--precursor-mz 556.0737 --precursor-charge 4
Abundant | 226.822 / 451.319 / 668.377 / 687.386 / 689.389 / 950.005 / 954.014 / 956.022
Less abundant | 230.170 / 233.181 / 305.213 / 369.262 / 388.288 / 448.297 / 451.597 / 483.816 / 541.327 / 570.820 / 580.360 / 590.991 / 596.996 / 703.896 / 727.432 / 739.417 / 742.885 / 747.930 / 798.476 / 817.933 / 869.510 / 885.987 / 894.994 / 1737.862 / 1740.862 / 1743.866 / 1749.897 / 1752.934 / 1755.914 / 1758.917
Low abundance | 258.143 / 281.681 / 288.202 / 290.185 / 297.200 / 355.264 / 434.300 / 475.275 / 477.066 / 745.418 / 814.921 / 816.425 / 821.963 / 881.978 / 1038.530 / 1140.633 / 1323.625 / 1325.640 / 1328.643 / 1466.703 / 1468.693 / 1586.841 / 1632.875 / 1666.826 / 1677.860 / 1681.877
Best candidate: [TMTpro]-K[TMTpro]SAADRDAAFEK[TMTpro] - 0.99
Modified residues: a TMTpro tag on the N-terminus, a TMTpro tag on K1 and a TMTpro tag on K12
Elemental formula: C79[13C]21H164N20[15N]6O29
Monoisotopic mass: 2220.2684 Da
Explained intensity: 29%
Cleavages seen: 9 of 11
Observed mass: 2220.266 Da
What each peak is:
mz,ion
668.377,b(7)-NH3^2
451.319,y(1)
570.820,y(7)^2
580.360,y(2)
703.896,b(8)-NH3^2
727.432,y(3)
541.327,b(5)^2
739.417,b(9)-NH3^2
305.213,intact tag
451.597,b(7)^3
483.816,b(4)^2
798.476,y(4)
885.987,b(11)^2
590.991,b(11)^3
742.885,y(11)^2
369.262,b(1)^2
869.510,y(5)
1752.934,b(11)-H2O
448.297,b(3)^2
747.930,b(9)^2
475.275,b(8)^3
434.300,y(1)-NH3
1140.633,y(7)
281.681,y(2)-H2O^2

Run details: Peptides were produced with trypsin as the protease. The instrument was Orbitrap Fusion Lumos.